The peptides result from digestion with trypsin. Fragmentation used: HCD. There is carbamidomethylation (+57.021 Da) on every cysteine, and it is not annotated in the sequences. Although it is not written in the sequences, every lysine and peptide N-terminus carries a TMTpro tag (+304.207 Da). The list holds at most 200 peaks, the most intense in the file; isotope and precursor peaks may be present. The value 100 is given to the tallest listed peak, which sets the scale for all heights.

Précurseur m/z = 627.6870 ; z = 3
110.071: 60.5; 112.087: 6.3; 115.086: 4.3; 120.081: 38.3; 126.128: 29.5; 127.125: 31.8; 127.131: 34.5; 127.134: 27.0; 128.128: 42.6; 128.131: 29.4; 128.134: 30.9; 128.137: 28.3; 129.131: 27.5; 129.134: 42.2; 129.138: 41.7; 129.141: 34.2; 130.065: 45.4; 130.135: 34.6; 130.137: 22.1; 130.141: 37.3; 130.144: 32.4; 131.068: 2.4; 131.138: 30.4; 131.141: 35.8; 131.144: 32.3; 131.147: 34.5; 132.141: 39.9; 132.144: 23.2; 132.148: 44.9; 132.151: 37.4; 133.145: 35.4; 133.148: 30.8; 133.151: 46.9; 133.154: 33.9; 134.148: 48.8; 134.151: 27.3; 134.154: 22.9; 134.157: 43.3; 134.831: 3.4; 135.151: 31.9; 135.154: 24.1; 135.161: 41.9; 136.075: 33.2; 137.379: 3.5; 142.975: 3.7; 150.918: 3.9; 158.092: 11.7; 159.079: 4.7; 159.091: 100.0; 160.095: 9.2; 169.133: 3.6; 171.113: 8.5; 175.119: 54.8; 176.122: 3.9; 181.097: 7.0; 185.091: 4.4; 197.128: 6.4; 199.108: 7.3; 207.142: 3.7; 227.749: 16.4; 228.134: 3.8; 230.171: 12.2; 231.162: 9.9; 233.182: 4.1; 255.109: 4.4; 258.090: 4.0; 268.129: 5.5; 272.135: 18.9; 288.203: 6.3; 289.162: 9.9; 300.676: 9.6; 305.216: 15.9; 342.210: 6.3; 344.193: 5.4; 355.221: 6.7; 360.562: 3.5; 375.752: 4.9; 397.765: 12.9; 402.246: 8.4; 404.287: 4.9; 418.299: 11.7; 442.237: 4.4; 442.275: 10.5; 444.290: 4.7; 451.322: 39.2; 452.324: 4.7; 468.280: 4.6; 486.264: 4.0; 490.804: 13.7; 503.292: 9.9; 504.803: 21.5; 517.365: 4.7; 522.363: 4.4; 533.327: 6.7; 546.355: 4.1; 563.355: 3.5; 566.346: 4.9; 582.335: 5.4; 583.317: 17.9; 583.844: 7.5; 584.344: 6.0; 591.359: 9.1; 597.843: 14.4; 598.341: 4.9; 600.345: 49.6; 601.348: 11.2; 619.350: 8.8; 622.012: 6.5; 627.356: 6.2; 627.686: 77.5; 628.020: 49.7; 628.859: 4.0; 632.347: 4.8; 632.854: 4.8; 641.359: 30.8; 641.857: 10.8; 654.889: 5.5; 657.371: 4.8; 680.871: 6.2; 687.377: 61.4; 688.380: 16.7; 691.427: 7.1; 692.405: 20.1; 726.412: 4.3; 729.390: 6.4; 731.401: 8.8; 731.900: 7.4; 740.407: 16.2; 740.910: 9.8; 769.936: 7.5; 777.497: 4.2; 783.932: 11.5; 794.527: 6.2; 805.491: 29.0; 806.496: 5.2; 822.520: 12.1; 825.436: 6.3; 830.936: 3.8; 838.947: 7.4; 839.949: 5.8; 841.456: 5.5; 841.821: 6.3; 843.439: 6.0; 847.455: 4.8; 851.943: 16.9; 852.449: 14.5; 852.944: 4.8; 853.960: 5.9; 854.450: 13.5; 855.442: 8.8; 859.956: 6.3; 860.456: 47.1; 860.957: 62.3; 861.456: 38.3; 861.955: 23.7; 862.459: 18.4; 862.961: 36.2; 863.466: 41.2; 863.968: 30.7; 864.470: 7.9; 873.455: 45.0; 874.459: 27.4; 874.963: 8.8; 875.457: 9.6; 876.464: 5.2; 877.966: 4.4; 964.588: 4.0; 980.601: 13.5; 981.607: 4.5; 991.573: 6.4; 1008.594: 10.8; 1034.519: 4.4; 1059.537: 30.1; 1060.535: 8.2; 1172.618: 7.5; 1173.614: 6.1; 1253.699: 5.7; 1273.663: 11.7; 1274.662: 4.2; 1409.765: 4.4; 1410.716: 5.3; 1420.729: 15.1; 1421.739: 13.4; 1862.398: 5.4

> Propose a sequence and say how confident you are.
#1 RFTLWWSPTINR, 0.99

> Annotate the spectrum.
112.087 = imm(R-NH3), 120.081 = imm(F), 126.128 = reporter ion, 127.125 = reporter ion, 127.131 = reporter ion, 127.134 = reporter ion, 128.128 = reporter ion, 128.131 = reporter ion, 128.134 = reporter ion, 128.137 = reporter ion, 129.131 = reporter ion, 129.134 = reporter ion, 129.138 = reporter ion, 129.141 = reporter ion, 130.135 = reporter ion, 130.137 = reporter ion, 130.141 = reporter ion, 130.144 = reporter ion, 131.138 = reporter ion, 131.141 = reporter ion, 131.144 = reporter ion, 131.147 = reporter ion, 132.141 = reporter ion, 132.144 = reporter ion, 132.148 = reporter ion, 132.151 = reporter ion, 133.145 = reporter ion, 133.148 = reporter ion, 133.151 = reporter ion, 133.154 = reporter ion, 134.148 = reporter ion, 134.151 = reporter ion, 134.154 = reporter ion, 134.157 = reporter ion, 135.151 = reporter ion, 135.154 = reporter ion, 135.161 = reporter ion, 158.092 = y1-NH3, 159.091 = imm(W), 160.095 = imm(W)+i, 171.113 = int(PT-CO), 175.119 = y1, 176.122 = y1+i, 181.097 = int(PT-H2O), 185.091 = int(SP), 199.108 = int(PT), 228.134 = int(IN), 231.162 = b1(2+), 272.135 = y2-NH3, 289.162 = y2, 300.676 = y5(2+), 305.216 = whole tag, 344.193 = y6(2+), 355.221 = b3(2+), 402.246 = y3, 486.264 = y4-NH3, 503.292 = y4, 504.803 = b5(2+), 582.335 = y5-H2O, 583.317 = y5-NH3, 591.359 = b2-NH3, 597.843 = b6(2+), 598.341 = b6(2+)+i, 600.345 = y5, 601.348 = y5+i, 622.012 = precursor-NH3(3+), 627.686 = precursor(3+), 628.020 = precursor(3+)+i, 632.347 = b7-H2O(2+), 632.854 = b7-H2O(2+)+i, 641.359 = b7(2+), 641.857 = b7(2+)+i, 680.871 = b8-H2O(2+), 687.377 = y6, 688.380 = y6+i, 691.427 = b3-H2O, 692.405 = b3-NH3, 731.401 = b9-H2O(2+), 731.900 = b9-H2O(2+)+i, 740.407 = b9(2+), 740.910 = b9(2+)+i, 805.491 = b4-NH3, 806.496 = b4-NH3+i, 822.520 = b4, 853.960 = b11(2+), 855.442 = y7-H2O, 873.455 = y7, 874.459 = y7+i, 875.457 = y7+2i, 876.464 = y7+3i, 980.601 = a5, 981.607 = a5+i, 991.573 = b5-NH3, 1008.594 = b5, 1059.537 = y8, 1060.535 = y8+i, 1172.618 = y9, 1173.614 = y9+i, 1273.663 = y10, 1274.662 = y10+i, 1420.729 = y11, 1421.739 = y11+i

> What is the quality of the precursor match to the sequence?
Error in ppm: +0.5 (calculated m/z 627.6867).

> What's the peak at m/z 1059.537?
The signal at m/z 1059.537 corresponds to y8, namely the last 8 residues (WWSPTINR), charge 1+.

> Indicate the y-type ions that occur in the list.
y1, y2, y3, y4, y5, y6, y7, y8, y9, y10 and y11.

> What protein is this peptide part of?
Pre-mRNA-processing-splicing factor 8 (PRPF8, Q6P2Q9), residues 1533 to 1544.